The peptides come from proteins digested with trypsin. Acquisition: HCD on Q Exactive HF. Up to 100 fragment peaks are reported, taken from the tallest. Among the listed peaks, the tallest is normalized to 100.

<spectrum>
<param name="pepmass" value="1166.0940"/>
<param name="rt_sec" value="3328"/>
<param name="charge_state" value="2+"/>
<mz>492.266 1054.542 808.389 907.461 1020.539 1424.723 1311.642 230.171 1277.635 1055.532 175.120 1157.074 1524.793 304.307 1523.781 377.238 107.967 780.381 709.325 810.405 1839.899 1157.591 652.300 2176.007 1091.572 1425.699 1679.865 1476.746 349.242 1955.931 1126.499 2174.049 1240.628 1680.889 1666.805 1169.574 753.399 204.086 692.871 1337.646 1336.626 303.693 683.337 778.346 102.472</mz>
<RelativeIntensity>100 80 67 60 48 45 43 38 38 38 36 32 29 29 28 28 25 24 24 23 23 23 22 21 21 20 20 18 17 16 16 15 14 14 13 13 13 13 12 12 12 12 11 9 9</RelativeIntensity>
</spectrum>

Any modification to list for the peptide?
Yes, it is modified: a TMT 6/10/11-plex tag on the N-terminus and carbamidomethylation on C3.

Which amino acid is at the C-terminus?
R (arginine).

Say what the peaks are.
175.120 -> y1; 753.399 -> y7; 810.405 -> y8; 1054.542 -> y10; 1169.574 -> y11; 1311.642 -> y13; 1424.723 -> y14; 1523.781 -> y15; 1679.865 -> y17; 1839.899 -> y18; 377.238 -> b1; 492.266 -> b2; 652.300 -> b3; 709.325 -> b4; 808.389 -> b5; 907.461 -> b6; 1020.539 -> b7; 1091.572 -> b8; 1277.635 -> b10; 349.242 -> a1; 1157.074 -> precursor-H2O++; 1157.591 -> precursor-NH3++; 230.171 -> tag ion; 1524.793 -> y15 13C

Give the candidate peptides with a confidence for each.
* (tmt)-FDC(cam)GVVIAADMLGSYGSLAR, probability 99%